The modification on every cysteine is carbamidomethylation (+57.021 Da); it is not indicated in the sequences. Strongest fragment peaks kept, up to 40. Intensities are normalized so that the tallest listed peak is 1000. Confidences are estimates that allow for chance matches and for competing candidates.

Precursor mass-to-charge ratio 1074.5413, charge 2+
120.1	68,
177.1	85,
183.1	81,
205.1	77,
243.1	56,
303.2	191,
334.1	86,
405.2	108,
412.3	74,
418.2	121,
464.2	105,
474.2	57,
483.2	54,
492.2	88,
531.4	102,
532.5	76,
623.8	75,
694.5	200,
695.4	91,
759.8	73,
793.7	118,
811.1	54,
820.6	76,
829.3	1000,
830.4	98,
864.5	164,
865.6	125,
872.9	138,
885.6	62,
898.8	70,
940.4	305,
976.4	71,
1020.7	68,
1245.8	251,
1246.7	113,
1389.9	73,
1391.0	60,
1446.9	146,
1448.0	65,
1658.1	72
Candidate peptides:
* GFEASPLGGSPQGVAVYLN(deam)GAR | firm, 99%
Calculated mass: 2147.0647 Da; Share of listed intensity explained: 74%; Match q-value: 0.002; Observed mass: 2147.068 Da
Peak identities:
120.1: imm F
177.1: a2+
205.1: b2+
303.2: y3+
334.1: b3+
405.2: b4+
418.2: y4+
464.2: a5+
474.2: b5-H2O+
492.2: b5+
531.4: y5+
623.8: y12++
694.5: y6+
695.4: y6+ M+1
793.7: y7+
829.3: y17++
864.5: y8+
872.9: y18++
885.6: b10-H2O+
1020.7: y10+
1245.8: y12+
1246.7: y12+ M+1
1389.9: y14+
1391.0: y14+ M+1
1446.9: y15+
1448.0: y15+ M+1

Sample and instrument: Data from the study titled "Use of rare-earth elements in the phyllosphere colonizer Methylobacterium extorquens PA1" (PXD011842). The sample originates from Methylorubrum extorquens PA1. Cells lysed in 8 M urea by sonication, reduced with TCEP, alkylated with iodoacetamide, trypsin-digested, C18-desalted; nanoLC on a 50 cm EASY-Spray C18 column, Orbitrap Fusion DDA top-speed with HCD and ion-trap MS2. Enzymatic digestion was performed using trypsin. Acquisition: HCD on Orbitrap Fusion. The fragment scans are low resolution (about ±0.5 m/z).